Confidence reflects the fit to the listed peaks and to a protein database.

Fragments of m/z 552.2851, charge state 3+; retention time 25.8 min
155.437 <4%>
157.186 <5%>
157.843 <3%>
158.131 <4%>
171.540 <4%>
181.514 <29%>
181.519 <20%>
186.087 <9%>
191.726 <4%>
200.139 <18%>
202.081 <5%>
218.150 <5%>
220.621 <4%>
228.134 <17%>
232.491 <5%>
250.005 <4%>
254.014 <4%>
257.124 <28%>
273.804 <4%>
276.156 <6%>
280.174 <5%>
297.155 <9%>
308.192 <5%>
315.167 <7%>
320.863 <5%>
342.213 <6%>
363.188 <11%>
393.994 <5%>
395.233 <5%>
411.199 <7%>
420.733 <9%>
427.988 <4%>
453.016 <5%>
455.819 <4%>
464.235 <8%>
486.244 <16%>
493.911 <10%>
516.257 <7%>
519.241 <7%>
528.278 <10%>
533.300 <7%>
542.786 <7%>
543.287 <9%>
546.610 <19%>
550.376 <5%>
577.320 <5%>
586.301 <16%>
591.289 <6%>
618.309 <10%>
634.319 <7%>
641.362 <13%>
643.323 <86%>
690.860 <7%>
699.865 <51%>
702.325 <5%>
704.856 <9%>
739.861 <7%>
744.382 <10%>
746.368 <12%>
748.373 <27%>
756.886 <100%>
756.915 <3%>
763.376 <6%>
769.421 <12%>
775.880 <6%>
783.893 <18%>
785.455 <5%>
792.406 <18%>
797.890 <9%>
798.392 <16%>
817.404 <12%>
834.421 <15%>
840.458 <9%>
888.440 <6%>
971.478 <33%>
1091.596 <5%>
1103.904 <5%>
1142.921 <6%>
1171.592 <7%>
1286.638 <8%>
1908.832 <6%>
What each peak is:
276.156	y(2) +EK
363.188	y(3) +S
464.235	y(4) +T
577.320	y(5) +L
834.421	y(7) +EQ
971.478	y(8) +H
486.244	y(8)++
542.786	y(9)++ +I
1171.592	y(10) +S
586.301	y(10)++
643.323	y(11)++ +N
699.865	y(12)++ +L
756.886	y(13)++ +N
792.406	y(14)++ +A
257.124	b(3) +AAN
634.319	y(11)-H2O++
690.860	y(12)-H2O++
748.373	y(13)-NH3++
783.893	y(14)-NH3++
546.610	parent-NH3+++
186.087	int(AN)
200.139	int(NL-CO)
202.081	int(NS)
228.134	int(NL)
297.155	int(LNS-H2O)
315.167	int(LNS)
Putative peptide: AANLNSIHEQLTSEK, probability 0.99
Theoretical neutral mass: 1653.8322 Da
Intensity explained: 58%
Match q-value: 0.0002
Measured neutral mass: 1653.833 Da
Stretches of unproven order: E9-Q10, E14-K15
Apparently also in the isolation window: RLEELQAAQVDADAK, charge 3, m/z 552.96; its peaks: y(2) 218.150, y(5) 519.241, b(4) 528.278, y(6) 618.309, b(5) 641.362, y(7) 746.368, b(6) 769.421, y(8) 817.404, b(7) 840.458, y(9) 888.440

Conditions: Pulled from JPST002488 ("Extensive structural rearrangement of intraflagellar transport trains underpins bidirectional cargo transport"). The sample was sourced from Chlamydomonas reinhardtii. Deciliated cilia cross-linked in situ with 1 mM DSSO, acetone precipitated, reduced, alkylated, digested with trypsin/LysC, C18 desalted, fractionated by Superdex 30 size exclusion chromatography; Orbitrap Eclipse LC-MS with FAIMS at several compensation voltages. Experimental condition: strain: CC-4422 (dhc1b-3, mt+); genotype: dhc1b-3 temperature-sensitive dynein-2 heavy chain mutant; material: cilia; treatment: 34 °C for 10 hours, in situ DSSO cross-linking; medium: Tris-acetate-phosphate (TAP); extract: DSSO cross-linked peptides, size exclusion chromatography fraction; fraction: SEC C4. For digestion, trypsin was used. The instrument was Orbitrap Eclipse.